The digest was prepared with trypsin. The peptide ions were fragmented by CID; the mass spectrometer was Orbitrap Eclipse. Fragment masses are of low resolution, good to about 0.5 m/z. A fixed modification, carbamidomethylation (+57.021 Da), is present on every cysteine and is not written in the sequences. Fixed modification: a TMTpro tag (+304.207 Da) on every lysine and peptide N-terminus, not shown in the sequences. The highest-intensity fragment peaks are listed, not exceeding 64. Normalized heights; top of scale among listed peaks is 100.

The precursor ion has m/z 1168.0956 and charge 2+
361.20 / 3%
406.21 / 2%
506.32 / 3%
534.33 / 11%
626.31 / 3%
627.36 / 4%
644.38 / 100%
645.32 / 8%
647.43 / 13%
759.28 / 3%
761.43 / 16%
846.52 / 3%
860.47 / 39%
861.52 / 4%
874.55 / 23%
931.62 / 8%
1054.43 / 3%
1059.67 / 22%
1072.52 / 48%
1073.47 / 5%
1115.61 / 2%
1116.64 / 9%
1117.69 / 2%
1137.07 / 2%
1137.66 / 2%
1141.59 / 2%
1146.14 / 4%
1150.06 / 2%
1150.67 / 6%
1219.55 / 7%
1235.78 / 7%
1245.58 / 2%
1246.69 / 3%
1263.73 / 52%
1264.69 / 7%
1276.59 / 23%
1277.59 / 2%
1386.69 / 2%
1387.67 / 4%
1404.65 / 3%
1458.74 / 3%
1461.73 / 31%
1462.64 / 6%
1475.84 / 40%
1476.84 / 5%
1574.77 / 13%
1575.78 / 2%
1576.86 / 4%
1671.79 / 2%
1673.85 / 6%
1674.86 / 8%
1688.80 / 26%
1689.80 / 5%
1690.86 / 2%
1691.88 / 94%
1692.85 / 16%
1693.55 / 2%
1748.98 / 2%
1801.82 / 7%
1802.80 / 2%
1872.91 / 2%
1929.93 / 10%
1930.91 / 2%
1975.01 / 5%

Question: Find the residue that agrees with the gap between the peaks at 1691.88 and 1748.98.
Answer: For a gap of 57.10, the match is glycine (G), with residue mass 57.02.

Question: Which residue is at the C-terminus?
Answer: Arginine, i.e. R.

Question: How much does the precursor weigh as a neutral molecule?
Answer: The expression (m/z − 1.00728) × 2 evaluates to 2334.177 Da.

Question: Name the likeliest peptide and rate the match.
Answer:
1) TGAINLGQGFPDTDGPESVR: 0.99

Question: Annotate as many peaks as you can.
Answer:
361.20  y(3)
406.21  b(1)
506.32  a(3)
534.33  b(3)
626.31  y(6)-H2O
627.36  y(6)-NH3
644.38  y(6)
645.32  y(6) 13C
647.43  b(4)
759.28  y(7)
761.43  b(5)
846.52  a(6)
860.47  y(8)
861.52  y(8) 13C
874.55  b(6)
931.62  b(7)
1054.43  y(10)-H2O
1059.67  b(8)
1072.52  y(10)
1073.47  y(10) 13C
1116.64  b(9)
1117.69  b(9) 13C
1219.55  y(11)
1235.78  a(10)
1246.69  b(10)-NH3
1263.73  b(10)
1264.69  b(10) 13C
1276.59  y(12)
1277.59  y(12) 13C
1386.69  y(13)-H2O
1387.67  y(13)-NH3
1404.65  y(13)
1458.74  b(12)-NH3
1461.73  y(14)
1462.64  y(14) 13C
1475.84  b(12)
1476.84  b(12) 13C
1574.77  y(15)
1575.78  y(15) 13C
1576.86  b(13)
1671.79  y(16)-NH3
1673.85  b(14)-H2O
1674.86  b(14)-NH3
1688.80  y(16)
1689.80  y(16) 13C
1691.88  b(14)
1692.85  b(14) 13C
1748.98  b(15)
1801.82  y(17)
1802.80  y(17) 13C
1872.91  y(18)
1929.93  y(19)
1930.91  y(19) 13C
1975.01  b(17)

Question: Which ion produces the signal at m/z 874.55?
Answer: That's b(6) at m/z 874.55, in other words the first 6 residues (TGAINL), charge 1+.